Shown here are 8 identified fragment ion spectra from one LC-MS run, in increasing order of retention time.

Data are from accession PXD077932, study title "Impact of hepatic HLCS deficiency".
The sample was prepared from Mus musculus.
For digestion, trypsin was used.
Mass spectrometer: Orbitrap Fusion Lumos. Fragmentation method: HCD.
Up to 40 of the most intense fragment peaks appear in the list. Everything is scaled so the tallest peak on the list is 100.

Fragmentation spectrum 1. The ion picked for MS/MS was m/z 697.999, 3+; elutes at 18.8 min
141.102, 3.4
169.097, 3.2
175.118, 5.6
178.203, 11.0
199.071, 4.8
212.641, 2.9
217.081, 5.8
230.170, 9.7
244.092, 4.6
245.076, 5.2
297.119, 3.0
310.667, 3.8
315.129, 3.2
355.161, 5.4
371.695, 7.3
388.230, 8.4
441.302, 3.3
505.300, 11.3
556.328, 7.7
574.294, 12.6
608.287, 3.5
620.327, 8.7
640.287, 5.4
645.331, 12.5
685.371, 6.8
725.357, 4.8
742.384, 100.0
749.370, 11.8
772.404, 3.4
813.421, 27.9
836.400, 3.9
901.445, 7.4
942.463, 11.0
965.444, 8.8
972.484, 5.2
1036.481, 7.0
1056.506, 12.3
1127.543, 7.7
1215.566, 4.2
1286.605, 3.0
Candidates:
  K[+229.1629]M[+15.9949]DESEANEAPAGEAAAR 95%
Elemental formula: C81[13C]4H139N24[15N]O34S; Calculated mass: 2090.9742 Da; Explained intensity: 95%; Cleavages seen: 13 of 17; Stretches of unproven order: K1-M2, G13-E14
Ions assigned: 141.102 -> internal AP-CO; 169.097 -> internal AP; 175.118 -> y1; 199.071 -> internal ES-H2O; 217.081 -> internal ES; 230.170 -> intact tag; 244.092 -> internal NE; 245.076 -> internal DE; 297.119 -> internal EAN-H2O; 310.667 -> b3(2+); 315.129 -> internal EAN; 355.161 -> internal PAGE; 371.695 -> y8(2+); 388.230 -> y4; 441.302 -> b2-CH4SO; 505.300 -> b2; 556.328 -> b3-CH4SO; 574.294 -> y6; 620.327 -> b3; 640.287 -> b9(2+); 645.331 -> y7; 685.371 -> b4-CH4SO; 725.357 -> y8-NH3; 742.384 -> y8; 749.370 -> b4; 772.404 -> b5-CH4SO; 813.421 -> y9; 836.400 -> b5; 901.445 -> b6-CH4SO; 942.463 -> y10; 965.444 -> b6; 972.484 -> b7-CH4SO; 1036.481 -> b7; 1056.506 -> y11; 1127.543 -> y12; 1215.566 -> b9-CH4SO; 1286.605 -> b10-CH4SO

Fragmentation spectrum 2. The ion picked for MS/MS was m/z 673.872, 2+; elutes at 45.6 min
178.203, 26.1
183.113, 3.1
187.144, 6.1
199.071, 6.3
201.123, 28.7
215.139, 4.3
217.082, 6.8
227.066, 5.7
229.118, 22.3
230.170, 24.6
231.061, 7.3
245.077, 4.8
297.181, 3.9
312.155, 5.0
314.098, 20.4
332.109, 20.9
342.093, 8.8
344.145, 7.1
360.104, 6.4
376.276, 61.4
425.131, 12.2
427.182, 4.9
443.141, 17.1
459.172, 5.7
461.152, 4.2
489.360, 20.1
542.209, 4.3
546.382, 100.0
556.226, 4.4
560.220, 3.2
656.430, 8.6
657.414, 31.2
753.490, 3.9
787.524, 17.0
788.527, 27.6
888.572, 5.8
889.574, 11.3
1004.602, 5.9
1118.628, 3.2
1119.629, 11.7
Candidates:
  VEDDTLQGLK[+229.1629] 99%
Elemental formula: C55[13C]4H100N13[15N]O21; Calculated mass: 1345.7292 Da; Explained intensity: 76%; Cleavages seen: 7 of 9; Stretches of unproven order: V1-E2, L6-Q7
Ions assigned: 187.144 -> internal TL-CO; 199.071 -> internal DT-H2O; 201.123 -> a2; 215.139 -> internal TL; 217.082 -> internal DT; 227.066 -> internal ED-H2O; 229.118 -> b2; 230.170 -> intact tag; 231.061 -> internal DD; 245.077 -> internal ED; 314.098 -> internal DDT-H2O; 332.109 -> internal DDT; 342.093 -> internal EDD-H2O; 344.145 -> b3; 360.104 -> internal EDD; 376.276 -> y1; 459.172 -> b4; 461.152 -> internal EDDT; 489.360 -> y2; 542.209 -> b5-H2O; 546.382 -> y3; 560.220 -> b5; 656.430 -> y4-H2O; 657.414 -> y4-NH3; 787.524 -> y5; 888.572 -> y6; 1118.628 -> y8

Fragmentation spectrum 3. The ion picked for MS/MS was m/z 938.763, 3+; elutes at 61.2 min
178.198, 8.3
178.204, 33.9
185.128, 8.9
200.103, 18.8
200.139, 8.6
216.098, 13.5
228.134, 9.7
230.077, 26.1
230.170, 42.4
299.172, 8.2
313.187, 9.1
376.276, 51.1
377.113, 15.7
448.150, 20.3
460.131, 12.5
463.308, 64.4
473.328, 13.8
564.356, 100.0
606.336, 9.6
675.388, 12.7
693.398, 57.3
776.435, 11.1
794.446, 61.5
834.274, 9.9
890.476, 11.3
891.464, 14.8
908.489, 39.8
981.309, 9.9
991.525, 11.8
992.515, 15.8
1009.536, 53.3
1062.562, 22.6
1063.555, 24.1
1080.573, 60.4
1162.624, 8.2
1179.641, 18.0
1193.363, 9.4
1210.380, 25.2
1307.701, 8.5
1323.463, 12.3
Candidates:
  NDDDSSEAM[+15.9949]NDILAQVATNTETSK[+229.1629] 99%
Elemental formula: C109[13C]4H185N30[15N]O50S; Calculated mass: 2813.2712 Da; Explained intensity: 93%; Cleavages seen: 16 of 23; Stretches of unproven order: N1-D2, S5-A8, N10-D11, L13-A14
Ions assigned: 185.128 -> internal LA; 200.103 -> internal AQ; 200.139 -> internal QV-CO; 216.098 -> internal TN; 228.134 -> internal QV; 230.077 -> b2; 230.170 -> intact tag; 299.172 -> internal AQV; 313.187 -> internal LAQ; 376.276 -> y1; 377.113 -> internal M[+15.9949]ND; 448.150 -> internal AM[+15.9949]ND; 460.131 -> b4; 463.308 -> y2; 564.356 -> y3; 675.388 -> y4-H2O; 693.398 -> y4; 776.435 -> y5-H2O; 794.446 -> y5; 834.274 -> b8; 890.476 -> y6-H2O; 891.464 -> y6-NH3; 908.489 -> y6; 981.309 -> b9; 991.525 -> y7-H2O; 992.515 -> y7-NH3; 1009.536 -> y7; 1062.562 -> y8-H2O; 1063.555 -> y8-NH3; 1080.573 -> y8; 1162.624 -> y9-NH3; 1179.641 -> y9; 1193.363 -> b11-NH3; 1210.380 -> b11; 1307.701 -> y10; 1323.463 -> b12

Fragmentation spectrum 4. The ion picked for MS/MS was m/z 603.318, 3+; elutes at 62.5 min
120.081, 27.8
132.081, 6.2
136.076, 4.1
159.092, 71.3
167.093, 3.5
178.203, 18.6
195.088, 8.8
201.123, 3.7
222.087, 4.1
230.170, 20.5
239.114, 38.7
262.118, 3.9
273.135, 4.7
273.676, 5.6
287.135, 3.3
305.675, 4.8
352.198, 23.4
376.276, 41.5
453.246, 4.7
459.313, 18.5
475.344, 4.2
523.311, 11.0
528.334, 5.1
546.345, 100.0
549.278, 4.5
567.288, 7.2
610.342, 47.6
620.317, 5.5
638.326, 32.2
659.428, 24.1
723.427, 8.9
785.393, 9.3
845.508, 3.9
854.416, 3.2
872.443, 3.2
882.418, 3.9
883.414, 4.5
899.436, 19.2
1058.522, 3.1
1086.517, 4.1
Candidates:
  THITNAFNWLSM[+15.9949]K[+229.1629] 99%
Elemental formula: C79[13C]4H127N20[15N]O22S; Calculated mass: 1806.9290 Da; Explained intensity: 88%; Cleavages seen: 11 of 12; Stretches of unproven order: T1-H2
Ions assigned: 120.081 -> immonium F; 159.092 -> immonium W; 201.123 -> internal LS; 230.170 -> intact tag; 239.114 -> b2; 262.118 -> internal FN; 273.676 -> y3-CH4SO(2+); 287.135 -> internal TNA; 305.675 -> y3(2+); 352.198 -> b3; 376.276 -> y1; 453.246 -> b4; 459.313 -> y2-CH4SO; 523.311 -> y2; 546.345 -> y3-CH4SO; 549.278 -> b5-H2O; 567.288 -> b5; 610.342 -> y3; 620.317 -> b6-H2O; 638.326 -> b6; 659.428 -> y4-CH4SO; 723.427 -> y4; 785.393 -> b7; 845.508 -> y5-CH4SO; 882.418 -> b8-NH3; 899.436 -> b8

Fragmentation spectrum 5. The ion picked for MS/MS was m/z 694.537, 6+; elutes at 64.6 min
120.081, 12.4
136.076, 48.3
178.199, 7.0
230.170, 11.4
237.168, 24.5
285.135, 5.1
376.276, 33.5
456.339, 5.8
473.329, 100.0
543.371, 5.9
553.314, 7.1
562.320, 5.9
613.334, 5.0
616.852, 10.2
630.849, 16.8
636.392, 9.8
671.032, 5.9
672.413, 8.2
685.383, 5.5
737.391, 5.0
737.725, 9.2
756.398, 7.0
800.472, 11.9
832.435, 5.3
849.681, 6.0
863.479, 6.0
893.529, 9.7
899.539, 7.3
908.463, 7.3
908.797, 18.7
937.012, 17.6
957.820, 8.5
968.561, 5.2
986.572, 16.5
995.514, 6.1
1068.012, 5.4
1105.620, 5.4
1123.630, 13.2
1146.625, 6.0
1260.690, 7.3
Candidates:
  [+229.1629]-LISEQVSHHPPISAFHAEGLNNDFIFHGSIYPK[+229.1629] isolated at M+2 98%
Elemental formula: C187[13C]8H289N47[15N]2O52; Calculated mass: 4159.1685 Da; Explained intensity: 87%; Cleavages seen: 17 of 32; Stretches of unproven order: L1-I2, P10-A14, H16-E18, L20-D23, F24-H27, G28-I30
Ions assigned: 120.081 -> immonium F; 136.076 -> immonium Y; 230.170 -> intact tag; 237.168 -> y2(2+); 285.135 -> internal FH; 376.276 -> y1; 456.339 -> b2; 473.329 -> y2; 543.371 -> b3; 553.314 -> b8-H2O(2+); 562.320 -> b8(2+); 613.334 -> internal PPISAF; 630.849 -> b9(2+); 636.392 -> y3; 672.413 -> b4; 737.391 -> b18(3+); 737.725 -> b18(3+)+i; 756.398 -> b19(3+); 800.472 -> b5; 863.479 -> b14(2+); 893.529 -> y6; 899.539 -> b6; 908.463 -> b23(3+); 908.797 -> b23(3+)+i; 937.012 -> b15(2+); 968.561 -> b7-H2O; 986.572 -> b7; 1105.620 -> b8-H2O; 1123.630 -> b8; 1260.690 -> b9

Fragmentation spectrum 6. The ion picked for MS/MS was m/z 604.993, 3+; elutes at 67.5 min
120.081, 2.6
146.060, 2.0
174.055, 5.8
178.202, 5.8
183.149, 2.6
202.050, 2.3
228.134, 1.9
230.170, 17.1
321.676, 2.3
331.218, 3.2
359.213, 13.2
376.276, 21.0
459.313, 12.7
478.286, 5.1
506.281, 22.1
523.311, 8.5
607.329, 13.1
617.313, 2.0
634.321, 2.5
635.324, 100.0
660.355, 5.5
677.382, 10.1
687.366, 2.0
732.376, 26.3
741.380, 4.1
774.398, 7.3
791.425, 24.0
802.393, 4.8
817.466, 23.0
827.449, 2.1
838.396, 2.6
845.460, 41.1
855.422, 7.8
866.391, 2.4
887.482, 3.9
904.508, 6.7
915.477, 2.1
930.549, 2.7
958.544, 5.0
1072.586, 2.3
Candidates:
  [+229.1629]-EFEPLLNW[+31.9898]M[+15.9949]K[+229.1629] 90%
Elemental formula: C78[13C]8H131N15[15N]2O23S; Calculated mass: 1811.9534 Da; Explained intensity: 88%; Cleavages seen: 9 of 9; Stretches of unproven order: none
Ions assigned: 120.081 -> immonium F; 228.134 -> internal LN; 230.170 -> intact tag; 331.218 -> a1; 359.213 -> b1; 376.276 -> y1; 459.313 -> y2-CH4SO; 478.286 -> a2; 506.281 -> b2; 523.311 -> y2; 607.329 -> a3; 617.313 -> b3-H2O; 635.324 -> b3; 677.382 -> y3-CH4SO; 732.376 -> b4; 741.380 -> y3; 791.425 -> y4-CH4SO; 817.466 -> a5; 827.449 -> b5-H2O; 838.396 -> y4-NH3; 845.460 -> b5; 855.422 -> y4; 904.508 -> y5-CH4SO; 930.549 -> a6; 958.544 -> b6; 1072.586 -> b7

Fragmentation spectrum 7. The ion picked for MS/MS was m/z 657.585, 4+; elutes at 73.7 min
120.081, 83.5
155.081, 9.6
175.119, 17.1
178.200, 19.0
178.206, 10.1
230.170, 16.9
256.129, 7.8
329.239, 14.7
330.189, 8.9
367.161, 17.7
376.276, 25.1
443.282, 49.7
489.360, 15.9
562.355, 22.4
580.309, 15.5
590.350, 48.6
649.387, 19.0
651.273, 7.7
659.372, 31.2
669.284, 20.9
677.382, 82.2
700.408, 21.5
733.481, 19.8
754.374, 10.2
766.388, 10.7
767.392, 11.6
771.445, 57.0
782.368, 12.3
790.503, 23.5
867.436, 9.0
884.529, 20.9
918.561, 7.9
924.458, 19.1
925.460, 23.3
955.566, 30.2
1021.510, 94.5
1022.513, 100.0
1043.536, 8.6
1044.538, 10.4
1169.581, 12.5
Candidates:
  [+229.1629]-VNFSPPGDTSNLFPGTWYLER isolated at M+1 99%
Elemental formula: C119[13C]4H177N28[15N]O35; Calculated mass: 2625.3066 Da; Explained intensity: 69%; Cleavages seen: 11 of 20; Stretches of unproven order: P5-D8, T9-F13, Y18-E20
Ions assigned: 120.081 -> immonium F; 155.081 -> internal PG; 175.119 -> y1; 230.170 -> intact tag; 256.129 -> internal PGT; 329.239 -> b1; 367.161 -> internal PPGD; 443.282 -> b2; 562.355 -> a3; 580.309 -> y4; 590.350 -> b3; 649.387 -> a4; 659.372 -> b4-H2O; 677.382 -> b4; 766.388 -> y5; 767.392 -> y5+i; 867.436 -> y6; 924.458 -> y7; 925.460 -> y7+i; 1021.510 -> y8; 1022.513 -> y8+i; 1043.536 -> b8; 1044.538 -> b8+i

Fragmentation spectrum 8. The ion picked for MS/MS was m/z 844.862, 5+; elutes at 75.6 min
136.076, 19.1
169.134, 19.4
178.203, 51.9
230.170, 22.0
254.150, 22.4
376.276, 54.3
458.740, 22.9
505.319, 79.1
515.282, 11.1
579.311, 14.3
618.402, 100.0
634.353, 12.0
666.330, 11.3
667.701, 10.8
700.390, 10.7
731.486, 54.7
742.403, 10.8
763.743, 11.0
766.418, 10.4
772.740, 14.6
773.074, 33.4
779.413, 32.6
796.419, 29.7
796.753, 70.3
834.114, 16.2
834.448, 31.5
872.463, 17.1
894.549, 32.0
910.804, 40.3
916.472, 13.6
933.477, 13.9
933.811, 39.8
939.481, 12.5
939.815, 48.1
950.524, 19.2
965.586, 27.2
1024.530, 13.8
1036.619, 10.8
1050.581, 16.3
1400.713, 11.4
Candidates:
  [+229.1629]-ESGYLHIQATK[+229.1629]PDTVGC[+57.0215]ALNDSPVGLAAYILEK[+229.1629] isolated at M+2 98%
Elemental formula: C180[13C]12H308N43[15N]3O57S; Calculated mass: 4217.2651 Da; Explained intensity: 73%; Cleavages seen: 17 of 32; Stretches of unproven order: E1-Y4, A9-V15, G16-C17, N20-S22, P23-L26
Ions assigned: 136.076 -> immonium Y; 230.170 -> intact tag; 254.150 -> internal PVG; 376.276 -> y1; 458.740 -> b6(2+); 505.319 -> y2; 515.282 -> b7(2+); 579.311 -> b8(2+); 618.402 -> y3; 666.330 -> b4; 700.390 -> b15(3+); 731.486 -> y4; 772.740 -> b17(3+); 773.074 -> b17(3+)+i; 779.413 -> b5; 796.419 -> b18(3+); 796.753 -> b18(3+)+i; 834.114 -> b19(3+); 834.448 -> b19(3+)+i; 894.549 -> y5; 916.472 -> b6; 939.481 -> b22(3+); 939.815 -> b22(3+)+i; 965.586 -> y6; 1036.619 -> y7